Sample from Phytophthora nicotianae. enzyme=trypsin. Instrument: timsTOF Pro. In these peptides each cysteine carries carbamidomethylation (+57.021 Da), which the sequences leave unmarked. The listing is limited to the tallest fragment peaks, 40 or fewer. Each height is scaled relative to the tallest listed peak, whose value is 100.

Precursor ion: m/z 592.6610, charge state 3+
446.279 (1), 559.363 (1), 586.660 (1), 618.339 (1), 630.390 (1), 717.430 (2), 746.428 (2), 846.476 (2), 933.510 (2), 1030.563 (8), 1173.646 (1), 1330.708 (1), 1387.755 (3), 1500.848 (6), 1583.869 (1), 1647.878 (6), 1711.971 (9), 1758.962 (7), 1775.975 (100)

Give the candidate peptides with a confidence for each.
KM[+15.9949]LGATKPSESALGTIR
Probability: 0.99

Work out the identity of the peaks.
  446.279 y(4)
  559.363 y(5)
  586.660 precursor-H2O^3
  618.339 b(6)
  630.390 y(6)
  717.430 y(7)
  746.428 b(7)
  846.476 y(8)
  933.510 y(9)
  1030.563 y(10)
  1330.708 b(13)
  1387.755 y(14)
  1500.848 y(15)
  1583.869 b(16)-H2O
  1647.878 y(16)
  1775.975 precursor

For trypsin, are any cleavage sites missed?
The missed-cleavage count is 1, with no cut after K1.

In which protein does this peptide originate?
Nucleoside diphosphate kinase (AM587_10009963, W2IY18), residues 88 to 104.

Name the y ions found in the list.
y4, y5, y6, y7, y8, y9, y10, y14, y15 and y16.